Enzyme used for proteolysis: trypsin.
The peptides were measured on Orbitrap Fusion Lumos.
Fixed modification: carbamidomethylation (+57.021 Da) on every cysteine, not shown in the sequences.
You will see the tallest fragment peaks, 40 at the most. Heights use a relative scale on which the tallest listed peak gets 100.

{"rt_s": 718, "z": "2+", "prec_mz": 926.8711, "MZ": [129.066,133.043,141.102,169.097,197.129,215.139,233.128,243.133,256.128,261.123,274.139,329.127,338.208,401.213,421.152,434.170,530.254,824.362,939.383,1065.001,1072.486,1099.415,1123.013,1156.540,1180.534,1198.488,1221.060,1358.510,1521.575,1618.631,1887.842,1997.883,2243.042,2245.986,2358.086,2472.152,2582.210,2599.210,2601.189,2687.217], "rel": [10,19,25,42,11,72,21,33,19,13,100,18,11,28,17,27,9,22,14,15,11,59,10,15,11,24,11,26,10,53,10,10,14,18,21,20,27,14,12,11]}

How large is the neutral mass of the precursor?
Using (m/z − 1.00728) × 2, the mass is 1851.728 Da.

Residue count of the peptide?
The peptide has 14 residues.

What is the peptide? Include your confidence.
FSPYCVCDYMEPER - 99%

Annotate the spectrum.
133.043 = immonium C(cam) | 401.213 = y3 | 421.152 = int PYC | 530.254 = y4 | 824.362 = y6 | 939.383 = y7 | 1099.415 = y8 | 1198.488 = y9 | 1358.510 = y10 | 1521.575 = y11 | 1618.631 = y12

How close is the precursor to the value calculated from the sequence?
Theoretical m/z 926.8706; mass error +0.5 ppm.

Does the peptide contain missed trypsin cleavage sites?
No missed cleavages.

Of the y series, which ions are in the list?
y3, y4, y6, y7, y8, y9, y10, y11 and y12.

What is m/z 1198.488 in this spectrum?
It is y9 at m/z 1198.488: the last 9 residues (VCDYMEPER), charge 1+.